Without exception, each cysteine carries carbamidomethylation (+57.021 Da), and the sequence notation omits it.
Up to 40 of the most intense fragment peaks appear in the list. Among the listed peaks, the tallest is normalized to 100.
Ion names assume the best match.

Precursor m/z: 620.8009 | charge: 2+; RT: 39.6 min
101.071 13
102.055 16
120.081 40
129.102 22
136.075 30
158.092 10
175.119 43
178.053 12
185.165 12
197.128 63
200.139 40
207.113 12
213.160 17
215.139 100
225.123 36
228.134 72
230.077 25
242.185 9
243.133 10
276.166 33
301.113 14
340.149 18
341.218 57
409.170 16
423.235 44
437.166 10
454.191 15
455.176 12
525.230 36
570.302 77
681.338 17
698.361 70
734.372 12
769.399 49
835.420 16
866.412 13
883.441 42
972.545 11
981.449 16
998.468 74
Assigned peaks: y1 = 175.119, y2 = 276.166, y3 = 423.235, y4 = 570.302, y5 = 698.361, y6 = 769.399, y7 = 883.441, y8 = 998.468, b2 = 243.133, y1-NH3 = 158.092, y5-NH3 = 681.338, y7-NH3 = 866.412, y8-NH3 = 981.449, b2-H2O = 225.123, b3-H2O = 340.149, b4-H2O = 454.191, b4-NH3 = 455.176, b5-H2O = 525.230, a1 = 102.055, a2 = 215.139, internal DN = 230.077, internal DNA = 301.113, imm. Q = 101.071, imm. F = 120.081
Best match: ELDNAQFFTR (high)
Mods: none
Formula: C55H81N15O18
Measured neutral mass: 1239.587 Da
Order not shown by the fragments: E1-L2

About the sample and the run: The enzyme used for digestion was trypsin. Acquisition was done on Q Exactive.